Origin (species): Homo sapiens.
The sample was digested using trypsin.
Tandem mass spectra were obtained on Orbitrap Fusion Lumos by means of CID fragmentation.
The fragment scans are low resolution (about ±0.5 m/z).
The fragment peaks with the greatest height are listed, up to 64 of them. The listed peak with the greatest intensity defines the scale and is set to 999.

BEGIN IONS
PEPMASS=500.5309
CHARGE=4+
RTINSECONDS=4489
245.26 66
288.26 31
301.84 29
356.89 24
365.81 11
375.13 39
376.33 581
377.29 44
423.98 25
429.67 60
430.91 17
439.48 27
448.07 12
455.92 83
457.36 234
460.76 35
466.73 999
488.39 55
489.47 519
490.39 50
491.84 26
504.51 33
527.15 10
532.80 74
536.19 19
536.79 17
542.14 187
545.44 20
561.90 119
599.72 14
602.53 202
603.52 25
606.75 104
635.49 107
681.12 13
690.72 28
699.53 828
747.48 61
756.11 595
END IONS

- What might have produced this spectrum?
  - [+229.1629]-EEERHPDFQLLK[+229.1629], 99%

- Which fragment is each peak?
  {"y1": 376.33, "y2": 489.47, "y3": 602.53, "y3^2": 301.84, "y5^2": 439.48, "y7^2": 545.44, "b2": 488.39, "b7^2": 561.90, "b8^2": 635.49, "b9^2": 699.53, "b9^3": 466.73, "b10^2": 756.11, "b5^2 or y9-H2O^3": 455.92, "y1+i": 377.29, "y2+i": 490.39, "y3+i": 603.52}